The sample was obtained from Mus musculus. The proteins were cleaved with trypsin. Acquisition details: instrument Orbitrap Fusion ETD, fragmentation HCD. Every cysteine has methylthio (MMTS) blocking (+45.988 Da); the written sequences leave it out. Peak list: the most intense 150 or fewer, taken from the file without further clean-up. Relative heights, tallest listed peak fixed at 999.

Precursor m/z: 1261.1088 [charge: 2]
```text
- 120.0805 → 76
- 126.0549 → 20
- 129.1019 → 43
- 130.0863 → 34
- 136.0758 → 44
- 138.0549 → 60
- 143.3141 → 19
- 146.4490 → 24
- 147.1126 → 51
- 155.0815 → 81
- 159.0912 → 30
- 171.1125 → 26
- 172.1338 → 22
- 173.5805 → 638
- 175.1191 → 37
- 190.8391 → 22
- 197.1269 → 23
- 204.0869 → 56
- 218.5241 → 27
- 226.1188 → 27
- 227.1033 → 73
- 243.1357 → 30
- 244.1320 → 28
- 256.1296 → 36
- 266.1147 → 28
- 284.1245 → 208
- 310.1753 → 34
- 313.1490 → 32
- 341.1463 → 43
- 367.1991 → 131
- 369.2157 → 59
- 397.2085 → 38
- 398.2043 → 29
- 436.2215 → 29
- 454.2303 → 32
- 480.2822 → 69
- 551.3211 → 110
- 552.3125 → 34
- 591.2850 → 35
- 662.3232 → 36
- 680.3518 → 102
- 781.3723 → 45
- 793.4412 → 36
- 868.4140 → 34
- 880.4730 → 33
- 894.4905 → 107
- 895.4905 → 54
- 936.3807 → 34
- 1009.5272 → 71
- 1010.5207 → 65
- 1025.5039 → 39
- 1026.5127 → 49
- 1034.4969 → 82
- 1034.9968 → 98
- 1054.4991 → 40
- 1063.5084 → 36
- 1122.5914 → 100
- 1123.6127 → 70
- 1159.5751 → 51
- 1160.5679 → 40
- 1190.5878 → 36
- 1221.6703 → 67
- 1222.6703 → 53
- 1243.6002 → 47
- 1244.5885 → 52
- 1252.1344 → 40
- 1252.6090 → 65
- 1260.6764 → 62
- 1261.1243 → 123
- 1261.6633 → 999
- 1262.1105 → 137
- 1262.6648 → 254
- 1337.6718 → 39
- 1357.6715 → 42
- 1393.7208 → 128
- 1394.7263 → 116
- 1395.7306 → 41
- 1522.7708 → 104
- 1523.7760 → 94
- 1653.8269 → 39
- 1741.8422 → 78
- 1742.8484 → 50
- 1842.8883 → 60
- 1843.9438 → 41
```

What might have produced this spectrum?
{"GPELGPETSMEGDVLDTLEALGYK": "99%"}

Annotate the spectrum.
y(1)-H2O 129.1019 | y(1)-NH3 130.0863 | imm(Y) 136.0758 | y(1) 147.1126 | b(2) 155.0815 | internal LG 171.1125 | internal PE 227.1033 | internal EL 243.1357 | a(3) 256.1296 | b(3)-H2O 266.1147 | b(3) 284.1245 | y(2) 310.1753 | y(3) 367.1991 | a(4) 369.2157 | b(4) 397.2085 | b(5)-H2O 436.2215 | b(5) 454.2303 | y(4) 480.2822 | y(5) 551.3211 | b(7)-H2O 662.3232 | y(6) 680.3518 | b(8) 781.3723 | y(7) 793.4412 | b(9) 868.4140 | y(8) 894.4905 | y(8) M+1 895.4905 | y(9) 1009.5272 | y(19)-H2O 2+ 1025.5039 | y(19) 2+ 1034.4969 | y(19) 2+ M+1 1034.9968 | y(20)-NH3 2+ 1054.4991 | y(10) 1122.5914 | y(11) 1221.6703 | y(11) M+1 1222.6703 | precursor-NH3 2+ 1252.6090 | y(13) 1393.7208 | y(13) M+1 1394.7263 | y(13) M+2 1395.7306 | y(14) 1522.7708 | y(14) M+1 1523.7760 | y(15) 1653.8269

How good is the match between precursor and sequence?
The theoretical m/z is 1261.1044, which gives an error of +3.5 ppm.

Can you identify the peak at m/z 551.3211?
m/z 551.3211 = y(5); the last 5 residues (ALGYK), charge 1+.

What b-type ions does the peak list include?
b2, b3, b4, b5, b8 and b9.

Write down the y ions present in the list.
y1, y2, y3, y4, y5, y6, y7, y8, y9, y10, y11, y13, y14, y15 and y19.